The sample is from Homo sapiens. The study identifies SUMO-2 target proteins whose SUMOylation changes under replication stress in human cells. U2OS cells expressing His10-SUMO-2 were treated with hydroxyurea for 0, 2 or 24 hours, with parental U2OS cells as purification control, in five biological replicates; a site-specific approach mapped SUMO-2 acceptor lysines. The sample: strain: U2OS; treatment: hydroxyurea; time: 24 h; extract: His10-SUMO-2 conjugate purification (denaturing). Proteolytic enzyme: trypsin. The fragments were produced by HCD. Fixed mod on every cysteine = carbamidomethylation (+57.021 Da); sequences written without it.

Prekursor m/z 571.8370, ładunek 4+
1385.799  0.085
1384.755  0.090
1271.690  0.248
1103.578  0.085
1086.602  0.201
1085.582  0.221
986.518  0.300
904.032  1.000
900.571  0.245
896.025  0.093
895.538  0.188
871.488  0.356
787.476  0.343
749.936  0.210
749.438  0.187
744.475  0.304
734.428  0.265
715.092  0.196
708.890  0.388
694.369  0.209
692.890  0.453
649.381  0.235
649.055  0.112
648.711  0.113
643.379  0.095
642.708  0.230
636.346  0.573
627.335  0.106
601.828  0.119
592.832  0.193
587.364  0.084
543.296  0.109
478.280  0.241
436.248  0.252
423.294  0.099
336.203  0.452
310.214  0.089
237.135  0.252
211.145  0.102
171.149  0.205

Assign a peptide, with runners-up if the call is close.
  (carb)-VVVHPLVLLSVVDHFNRIGK	0.99

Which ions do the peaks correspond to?
- y16^2, 904.032
- y11^2, 636.346
- y12^2, 692.890
- VVH internal, 336.203
- y7, 871.488
- b7, 787.476
- y8, 986.518
- y6, 734.428
- VH internal, 237.135
- y7^2, 436.248
- y11, 1271.690
- b8, 900.571
- b4, 478.280
- y9, 1085.582
- y13^2 13C, 749.936
- y10^2, 592.832
- y13^2, 749.438
- y17^3, 648.711
- y9^2, 543.296
- y11-18^2, 627.335
- PL internal, 211.145
- PLVL internal, 423.294
- y12, 1384.755
- PLV internal, 310.214
- y5, 587.364